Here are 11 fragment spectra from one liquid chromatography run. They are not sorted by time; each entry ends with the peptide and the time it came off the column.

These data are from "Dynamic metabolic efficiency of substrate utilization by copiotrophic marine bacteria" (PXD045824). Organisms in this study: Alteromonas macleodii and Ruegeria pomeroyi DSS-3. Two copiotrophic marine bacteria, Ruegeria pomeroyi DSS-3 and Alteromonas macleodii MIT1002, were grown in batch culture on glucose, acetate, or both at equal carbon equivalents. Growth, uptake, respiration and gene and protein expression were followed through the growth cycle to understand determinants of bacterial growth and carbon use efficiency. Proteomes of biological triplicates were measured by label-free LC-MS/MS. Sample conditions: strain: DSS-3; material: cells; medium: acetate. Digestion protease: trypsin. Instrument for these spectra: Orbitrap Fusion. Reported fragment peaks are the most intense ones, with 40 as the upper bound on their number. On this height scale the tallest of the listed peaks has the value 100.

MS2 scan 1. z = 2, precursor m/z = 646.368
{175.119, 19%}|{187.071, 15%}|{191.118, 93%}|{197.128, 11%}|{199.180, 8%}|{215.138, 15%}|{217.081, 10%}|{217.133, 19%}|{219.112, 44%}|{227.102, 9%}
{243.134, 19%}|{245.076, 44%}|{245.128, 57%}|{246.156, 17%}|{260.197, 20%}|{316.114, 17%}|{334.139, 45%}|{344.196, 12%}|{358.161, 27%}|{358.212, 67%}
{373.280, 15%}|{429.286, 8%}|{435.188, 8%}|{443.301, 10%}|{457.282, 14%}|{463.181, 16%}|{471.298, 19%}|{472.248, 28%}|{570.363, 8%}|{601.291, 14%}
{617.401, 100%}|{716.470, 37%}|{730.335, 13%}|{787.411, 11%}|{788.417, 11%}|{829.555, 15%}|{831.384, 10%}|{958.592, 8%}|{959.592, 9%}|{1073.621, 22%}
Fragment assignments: int. AD at 187.07 | a2 at 191.12 | int. VP at 197.13 | int. EI-CO at 215.14 | int. DE-CO at 217.08 | int. PF-CO at 217.13 | b2 at 219.11 | int. EI at 243.13 | int. DE at 245.08 | int. PF at 245.13 | y2 at 260.20 | int. ADE at 316.11 | b3 at 334.14 | int. VPF at 344.20 | int. DEI at 358.16 | int. PFI at 358.21 | y3 at 373.28 | a4 at 435.19 | int. IVPF at 457.28 | b4 at 463.18 | int. PFII at 471.30 | y5 at 617.40 | y6 at 716.47 | y7 at 829.56 | y8 at 958.59 | y8 M+1 at 959.59 | y9 at 1073.62
Leading candidate: FADEIVPFIIK
Confidence in the match: 99%
Not ruled out: nothing close
Elution time: 121.3 minutes

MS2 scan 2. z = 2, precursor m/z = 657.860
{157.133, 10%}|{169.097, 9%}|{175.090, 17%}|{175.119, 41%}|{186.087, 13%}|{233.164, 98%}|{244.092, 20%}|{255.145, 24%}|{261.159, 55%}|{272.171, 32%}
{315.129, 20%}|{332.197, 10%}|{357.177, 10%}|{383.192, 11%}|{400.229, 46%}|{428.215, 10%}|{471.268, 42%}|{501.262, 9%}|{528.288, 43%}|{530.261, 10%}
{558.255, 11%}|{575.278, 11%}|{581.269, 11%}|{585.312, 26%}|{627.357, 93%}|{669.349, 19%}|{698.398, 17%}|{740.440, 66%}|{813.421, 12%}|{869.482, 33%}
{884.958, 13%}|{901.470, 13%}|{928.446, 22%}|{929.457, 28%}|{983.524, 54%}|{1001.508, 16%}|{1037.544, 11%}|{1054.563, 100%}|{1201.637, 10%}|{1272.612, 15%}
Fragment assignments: int. AP at 169.10 | y1 at 175.12 | int. AN at 186.09 | a2 at 233.16 | int. NE at 244.09 | y2-NH3 at 255.15 | b2 at 261.16 | y2 at 272.17 | int. ANE at 315.13 | b3 at 332.20 | int. NEI at 357.18 | y4 at 400.23 | int. ANEI at 428.22 | y5 at 528.29 | b5-NH3 at 558.26 | b5 at 575.28 | y6 at 627.36 | y7 at 740.44 | y8 at 869.48 | y9 at 983.52 | y10-NH3 at 1037.54 | y10 at 1054.56 | y11 at 1201.64
Leading candidate: LFANEIVQGAPR
Confidence in the match: 99%
Not ruled out: nothing close
Elution time: 82.0 minutes

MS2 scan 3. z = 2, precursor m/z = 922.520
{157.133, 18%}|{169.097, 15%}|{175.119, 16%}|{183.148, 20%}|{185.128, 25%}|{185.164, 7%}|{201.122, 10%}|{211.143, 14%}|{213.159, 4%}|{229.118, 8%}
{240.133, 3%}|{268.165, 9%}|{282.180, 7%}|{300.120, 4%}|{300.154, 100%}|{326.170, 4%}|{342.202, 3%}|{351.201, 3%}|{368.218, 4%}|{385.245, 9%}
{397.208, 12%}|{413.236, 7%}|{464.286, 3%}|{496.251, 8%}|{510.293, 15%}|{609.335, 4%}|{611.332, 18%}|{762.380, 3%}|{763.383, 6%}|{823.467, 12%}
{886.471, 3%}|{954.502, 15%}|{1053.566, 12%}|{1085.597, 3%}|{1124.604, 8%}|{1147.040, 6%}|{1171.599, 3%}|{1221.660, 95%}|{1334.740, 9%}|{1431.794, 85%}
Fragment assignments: a2 at 157.13 | int. PA at 169.10 | y1 at 175.12 | int. LP-CO at 183.15 | b2 at 185.13 | int. LD-CO at 201.12 | int. LP at 211.14 | int. LD at 229.12 | int. PAV at 268.17 | int. LPA at 282.18 | b3 at 300.15 | int. DLP at 326.17 | int. LDL at 342.20 | a4 at 385.25 | b4 at 413.24 | y4 at 496.25 | b5 at 510.29 | y5 at 609.34 | y11^2 at 611.33 | y7 at 823.47 | y8 at 954.50 | y9 at 1053.57 | y10 at 1124.60 | y11 at 1221.66 | y12 at 1334.74 | y13 at 1431.79
Leading candidate: ALDLPLPAVMTLIGTYR
Confidence in the match: 99%
Not ruled out: nothing close
Elution time: 145.6 minutes

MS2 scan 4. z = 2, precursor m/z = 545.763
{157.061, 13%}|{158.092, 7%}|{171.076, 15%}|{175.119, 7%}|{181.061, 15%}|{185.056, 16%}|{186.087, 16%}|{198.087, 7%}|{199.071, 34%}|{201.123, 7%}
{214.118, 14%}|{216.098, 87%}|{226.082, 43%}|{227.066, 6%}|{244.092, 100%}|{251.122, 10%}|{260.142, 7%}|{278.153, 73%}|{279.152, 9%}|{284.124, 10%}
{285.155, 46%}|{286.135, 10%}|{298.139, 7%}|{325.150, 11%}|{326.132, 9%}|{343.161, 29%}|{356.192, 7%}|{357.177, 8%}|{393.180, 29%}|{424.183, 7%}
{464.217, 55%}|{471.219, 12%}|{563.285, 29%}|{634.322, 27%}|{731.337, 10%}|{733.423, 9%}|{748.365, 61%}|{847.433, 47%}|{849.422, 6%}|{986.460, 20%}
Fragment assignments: int. NA-CO at 158.09 | int. NA at 186.09 | int. VN at 214.12 | a2 at 216.10 | b2-H2O at 226.08 | b2-NH3 at 227.07 | b2 at 244.09 | y2-H2O at 260.14 | y2 at 278.15 | int. VNA at 285.16 | b3-H2O at 325.15 | b3-NH3 at 326.13 | b3 at 343.16 | int. NAVA at 356.19 | int. AVAD at 357.18 | y3 at 393.18 | y4 at 464.22 | y5 at 563.29 | y6 at 634.32 | y7-NH3 at 731.34 | y7 at 748.37 | y8 at 847.43
Leading candidate: NEVNAVADMK
Confidence in the match: 99%
Not ruled out: nothing close
Elution time: 56.5 minutes

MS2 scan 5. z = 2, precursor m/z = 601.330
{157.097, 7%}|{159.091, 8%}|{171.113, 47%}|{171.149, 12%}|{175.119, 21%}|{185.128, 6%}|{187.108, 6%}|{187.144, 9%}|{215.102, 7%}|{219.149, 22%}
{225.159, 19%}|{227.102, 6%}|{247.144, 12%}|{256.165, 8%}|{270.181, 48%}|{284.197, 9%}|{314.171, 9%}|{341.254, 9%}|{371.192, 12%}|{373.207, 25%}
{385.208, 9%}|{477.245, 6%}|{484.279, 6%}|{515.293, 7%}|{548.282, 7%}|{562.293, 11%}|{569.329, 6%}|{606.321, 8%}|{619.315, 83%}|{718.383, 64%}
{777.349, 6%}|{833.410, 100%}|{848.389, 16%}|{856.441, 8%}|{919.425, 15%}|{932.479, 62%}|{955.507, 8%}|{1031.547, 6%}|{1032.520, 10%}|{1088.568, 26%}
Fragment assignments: int. GV at 157.10 | b2 at 171.11 | y1 at 175.12 | int. SV at 187.11 | int. VD at 215.10 | int. GVV at 256.17 | b3 at 270.18 | int. VVD at 314.17 | int. GVVD at 371.19 | b5 at 484.28 | y5 at 562.29 | y6 at 619.32 | y7 at 718.38 | y8 at 833.41 | y9 at 932.48 | y10 at 1031.55 | y11 at 1088.57
Leading candidate: IGVVDVGSNSVR
Confidence in the match: 99%
Not ruled out: nothing close
Elution time: 65.0 minutes

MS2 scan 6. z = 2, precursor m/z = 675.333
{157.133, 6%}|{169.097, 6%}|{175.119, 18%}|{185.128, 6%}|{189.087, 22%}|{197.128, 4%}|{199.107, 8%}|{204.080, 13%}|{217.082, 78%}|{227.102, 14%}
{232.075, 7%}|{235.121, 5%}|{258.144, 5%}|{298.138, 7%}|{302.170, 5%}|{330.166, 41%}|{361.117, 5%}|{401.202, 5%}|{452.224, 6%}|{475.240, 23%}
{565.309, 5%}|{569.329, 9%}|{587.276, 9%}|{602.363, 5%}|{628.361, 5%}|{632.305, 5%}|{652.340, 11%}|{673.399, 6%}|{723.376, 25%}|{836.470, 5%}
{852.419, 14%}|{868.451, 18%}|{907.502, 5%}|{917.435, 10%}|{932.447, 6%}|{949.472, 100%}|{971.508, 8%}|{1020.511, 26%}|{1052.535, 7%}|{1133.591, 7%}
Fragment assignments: int. IA-CO at 157.13 | int. AP at 169.10 | y1 at 175.12 | int. IA at 185.13 | a2 at 189.09 | int. PE-CO at 199.11 | b2 at 217.08 | int. PE at 227.10 | int. APE at 298.14 | a3 at 302.17 | b3 at 330.17 | b4 at 401.20 | y3 at 452.22 | y8^2 at 475.24 | y4 at 565.31 | y5 at 652.34 | y6 at 723.38 | y7 at 852.42 | y8-NH3 at 932.45 | y8 at 949.47 | y9 at 1020.51 | y10 at 1133.59
Leading candidate: SEIAPEASLYNR
Confidence in the match: 90%
Not ruled out: nothing close
Elution time: 68.6 minutes

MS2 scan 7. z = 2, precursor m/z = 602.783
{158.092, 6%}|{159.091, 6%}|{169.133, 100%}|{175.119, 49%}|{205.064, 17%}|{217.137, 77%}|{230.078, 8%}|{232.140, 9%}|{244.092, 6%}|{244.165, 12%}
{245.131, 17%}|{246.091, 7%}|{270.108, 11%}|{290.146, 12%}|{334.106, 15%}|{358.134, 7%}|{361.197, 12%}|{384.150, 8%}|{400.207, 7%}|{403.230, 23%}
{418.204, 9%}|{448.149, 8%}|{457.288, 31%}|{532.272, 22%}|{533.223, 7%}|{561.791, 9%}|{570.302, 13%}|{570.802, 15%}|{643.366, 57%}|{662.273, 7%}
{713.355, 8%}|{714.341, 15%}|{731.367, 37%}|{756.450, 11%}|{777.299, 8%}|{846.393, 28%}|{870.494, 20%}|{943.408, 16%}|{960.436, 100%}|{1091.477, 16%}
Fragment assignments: y1-NH3 at 158.09 | y1 at 175.12 | a2 at 217.14 | int. ND at 230.08 | int. DQ at 244.09 | b2 at 245.13 | int. MN at 246.09 | y2 at 290.15 | int. NDQ at 358.13 | y3 at 403.23 | y4 at 532.27 | y6-H2O at 713.36 | y6-NH3 at 714.34 | y6 at 731.37 | y7 at 846.39 | y8-NH3 at 943.41 | y8 at 960.44 | y9 at 1091.48
Leading candidate: LMNDQAEIDR
Confidence in the match: 99%
Not ruled out: nothing close
Apparently also in the isolation window: M[Oxidation]GENIWGRPK (2+, m/z 602.30): b2 at 205.06 | y2 at 244.17 | b3 at 334.11 | b4 at 448.15 | y4 at 457.29 | y5 at 643.37 | y6 at 756.45 | y7 at 870.49
Elution time: 51.9 minutes

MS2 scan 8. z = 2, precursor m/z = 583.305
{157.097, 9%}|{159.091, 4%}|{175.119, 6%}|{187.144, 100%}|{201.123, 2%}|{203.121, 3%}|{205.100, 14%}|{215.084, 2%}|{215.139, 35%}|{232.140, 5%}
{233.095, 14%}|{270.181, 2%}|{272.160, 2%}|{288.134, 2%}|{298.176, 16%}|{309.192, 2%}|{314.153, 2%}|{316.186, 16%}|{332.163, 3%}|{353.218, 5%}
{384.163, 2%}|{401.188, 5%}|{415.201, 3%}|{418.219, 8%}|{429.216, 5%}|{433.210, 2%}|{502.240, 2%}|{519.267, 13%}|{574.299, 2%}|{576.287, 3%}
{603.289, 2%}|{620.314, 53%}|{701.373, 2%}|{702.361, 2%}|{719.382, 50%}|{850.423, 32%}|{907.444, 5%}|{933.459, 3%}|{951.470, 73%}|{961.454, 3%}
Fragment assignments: imm(W) at 159.09 | y1 at 175.12 | a2 at 187.14 | int. VT at 201.12 | int. TM-CO at 205.10 | int. TM-H2O at 215.08 | b2 at 215.14 | y2 at 232.14 | int. TM at 233.10 | int. TW at 288.13 | b3-H2O at 298.18 | int. TMV-H2O at 314.15 | b3 at 316.19 | int. TMV at 332.16 | y3-NH3 at 401.19 | y3 at 418.22 | b4-H2O at 429.22 | int. TMVT at 433.21 | y4-NH3 at 502.24 | y4 at 519.27 | p-H2O^2 at 574.30 | y5-NH3 at 603.29 | y5 at 620.31 | y6-H2O at 701.37 | y6-NH3 at 702.36 | y6 at 719.38 | y7 at 850.42 | y8-H2O at 933.46 | y8 at 951.47
Leading candidate: TLTMVTTWGR
Confidence in the match: 99%
Not ruled out: nothing close
Elution time: 89.1 minutes

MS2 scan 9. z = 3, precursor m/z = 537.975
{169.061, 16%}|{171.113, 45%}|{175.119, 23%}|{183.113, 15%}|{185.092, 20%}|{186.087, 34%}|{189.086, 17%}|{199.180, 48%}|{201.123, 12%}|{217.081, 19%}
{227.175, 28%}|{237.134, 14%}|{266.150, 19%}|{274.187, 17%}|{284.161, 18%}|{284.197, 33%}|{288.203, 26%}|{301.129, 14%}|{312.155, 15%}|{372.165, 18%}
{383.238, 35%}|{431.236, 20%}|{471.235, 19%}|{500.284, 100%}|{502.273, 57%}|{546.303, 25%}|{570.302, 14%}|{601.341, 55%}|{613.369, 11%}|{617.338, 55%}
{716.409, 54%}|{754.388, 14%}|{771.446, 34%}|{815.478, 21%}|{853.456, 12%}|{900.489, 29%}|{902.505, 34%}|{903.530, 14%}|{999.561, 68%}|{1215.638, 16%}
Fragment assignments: b2 at 171.11 | int. LS-H2O at 183.11 | int. PS at 185.09 | int. SE-CO at 189.09 | int. II-CO at 199.18 | int. LS at 201.12 | int. SE at 217.08 | int. II at 227.18 | int. HV at 237.13 | int. PSV-H2O at 266.15 | int. PSV at 284.16 | b3 at 284.20 | int. YH at 301.13 | int. AYH at 372.17 | y3 at 383.24 | int. VAYH at 471.24 | y9^2 at 500.28 | y4 at 546.30 | y5 at 617.34 | y6 at 716.41 | y7 at 815.48 | y8 at 902.51 | y9 at 999.56 | y11 at 1215.64
Leading candidate: GIILSEPSVVAYHVK
Confidence in the match: 99%
Not ruled out: nothing close
Apparently also in the isolation window: GQIGNQIEGIVAQQR (3+, m/z 537.62): y1 at 175.12 | b2 at 186.09 | y3 at 431.24 | y4 at 502.27 | y5 at 601.34 | y7 at 771.45 | y8 at 900.49
Elution time: 88.6 minutes

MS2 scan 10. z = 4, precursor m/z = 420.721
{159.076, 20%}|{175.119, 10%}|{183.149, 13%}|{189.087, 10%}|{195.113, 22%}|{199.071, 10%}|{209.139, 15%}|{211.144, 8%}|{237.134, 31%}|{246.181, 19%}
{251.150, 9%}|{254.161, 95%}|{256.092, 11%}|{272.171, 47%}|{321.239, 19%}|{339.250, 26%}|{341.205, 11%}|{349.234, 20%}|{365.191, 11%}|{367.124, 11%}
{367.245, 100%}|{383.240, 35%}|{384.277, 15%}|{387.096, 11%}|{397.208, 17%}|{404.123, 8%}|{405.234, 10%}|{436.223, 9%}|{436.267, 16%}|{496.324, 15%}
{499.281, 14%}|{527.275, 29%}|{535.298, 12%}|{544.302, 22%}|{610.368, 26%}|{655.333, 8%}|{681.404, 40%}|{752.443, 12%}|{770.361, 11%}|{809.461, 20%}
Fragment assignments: int. TG at 159.08 | b3-H2O^2 at 175.12 | int. PI-CO at 183.15 | int. PI at 211.14 | b2-NH3 at 237.13 | y2 at 246.18 | int. IH at 251.15 | b2 at 254.16 | a3 at 339.25 | y6^2 at 341.21 | b3-H2O at 349.23 | int. NIH at 365.19 | b3 at 367.25 | y3 at 383.24 | int. C[Carbamidomethyl]QD at 404.12 | y8^2 at 405.23 | y4 at 496.32 | a4 at 499.28 | b4 at 527.28 | y5 at 610.37 | b5 at 655.33 | y6 at 681.40 | y7 at 752.44 | b6 at 770.36 | y8 at 809.46
Leading candidate: RPIC[Carbamidomethyl]QDTGAANIHVK
Confidence in the match: 99%
Not ruled out: nothing close
Elution time: 47.0 minutes

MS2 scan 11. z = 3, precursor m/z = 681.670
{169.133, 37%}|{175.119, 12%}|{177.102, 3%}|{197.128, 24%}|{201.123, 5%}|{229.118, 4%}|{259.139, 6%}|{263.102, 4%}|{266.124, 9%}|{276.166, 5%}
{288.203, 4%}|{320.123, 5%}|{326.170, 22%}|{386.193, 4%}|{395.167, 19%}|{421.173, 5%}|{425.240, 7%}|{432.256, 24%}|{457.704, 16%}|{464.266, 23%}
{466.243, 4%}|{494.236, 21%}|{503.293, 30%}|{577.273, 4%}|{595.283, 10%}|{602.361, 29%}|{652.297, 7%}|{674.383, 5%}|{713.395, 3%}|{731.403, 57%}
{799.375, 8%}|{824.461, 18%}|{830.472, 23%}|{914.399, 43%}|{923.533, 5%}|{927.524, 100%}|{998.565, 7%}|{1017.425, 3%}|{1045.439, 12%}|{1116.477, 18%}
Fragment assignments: int. PV-CO at 169.13 | y1 at 175.12 | int. PV at 197.13 | int. VT at 201.12 | int. EV at 229.12 | y2-NH3 at 259.14 | int. FD at 263.10 | b3 at 266.12 | y2 at 276.17 | int. GFD at 320.12 | int. PVE at 326.17 | b4 at 395.17 | int. TGFD at 421.17 | int. PVEV at 425.24 | y4 at 432.26 | b9^2 at 457.70 | y9^2 at 464.27 | a5 at 466.24 | b5 at 494.24 | y5 at 503.29 | b6-H2O at 577.27 | b6 at 595.28 | y6 at 602.36 | b7 at 652.30 | y7-H2O at 713.40 | y7 at 731.40 | b8 at 799.38 | y8 at 830.47 | b9 at 914.40 | y9 at 927.52 | y10 at 998.57 | b10 at 1045.44 | b11 at 1116.48
Leading candidate: AGHEVTGFDMAPVEVAGVTR
Confidence in the match: 99%
Not ruled out: nothing close
Elution time: 92.5 minutes